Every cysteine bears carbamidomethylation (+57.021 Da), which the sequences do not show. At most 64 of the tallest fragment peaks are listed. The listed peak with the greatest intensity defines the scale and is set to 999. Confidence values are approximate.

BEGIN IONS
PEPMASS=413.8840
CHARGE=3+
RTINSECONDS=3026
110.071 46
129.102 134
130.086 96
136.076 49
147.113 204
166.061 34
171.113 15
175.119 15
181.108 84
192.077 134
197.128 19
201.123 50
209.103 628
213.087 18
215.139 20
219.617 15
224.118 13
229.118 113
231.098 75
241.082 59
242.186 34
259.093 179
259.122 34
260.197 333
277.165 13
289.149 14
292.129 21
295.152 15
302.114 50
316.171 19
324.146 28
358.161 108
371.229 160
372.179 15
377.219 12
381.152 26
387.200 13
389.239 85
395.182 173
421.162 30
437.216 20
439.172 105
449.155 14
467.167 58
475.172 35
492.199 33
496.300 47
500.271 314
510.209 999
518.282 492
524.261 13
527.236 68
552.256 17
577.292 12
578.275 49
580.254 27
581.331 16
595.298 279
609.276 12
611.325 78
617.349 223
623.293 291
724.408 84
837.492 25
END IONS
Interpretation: AHWDIVEELK
Posterior probability: 0.99
PTMs: none
Theoretical neutral mass: 1238.6295 Da
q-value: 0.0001
Observed mass: 1238.630 Da
What each peak is:
m/z 147.113: y1
m/z 260.197: y2
m/z 389.239: y3
m/z 518.282: y4
m/z 617.349: y5
m/z 209.103: b2
m/z 395.182: b3
m/z 510.209: b4
m/z 623.293: b5
m/z 129.102: y1-H2O
m/z 130.086: y1-NH3
m/z 242.186: y2-H2O
m/z 371.229: y3-H2O
m/z 500.271: y4-H2O
m/z 492.199: b4-H2O
m/z 181.108: a2
m/z 595.298: a5
m/z 201.123: int DI-CO
m/z 229.118: int DI
m/z 231.098: int EE-CO
m/z 241.082: int EE-H2O
m/z 259.093: int EE
m/z 302.114: int WD
m/z 324.146: int HW
m/z 358.161: int VEE
m/z 372.179: int EEL
m/z 439.172: int HWD
m/z 552.256: int HWDI
m/z 110.071: imm. H
Likely co-fragmented peptide: IGAYLIDAIHR (3+, m/z 414.57): b2 171.113, y1 175.119, y4 496.300, y5 611.325, y6 724.408, y7 837.492

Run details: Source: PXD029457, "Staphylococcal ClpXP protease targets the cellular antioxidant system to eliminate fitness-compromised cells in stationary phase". In terms of species, the sample is from Staphylococcus aureus. The digest was prepared with trypsin. MS/MS acquired on Orbitrap Fusion Lumos.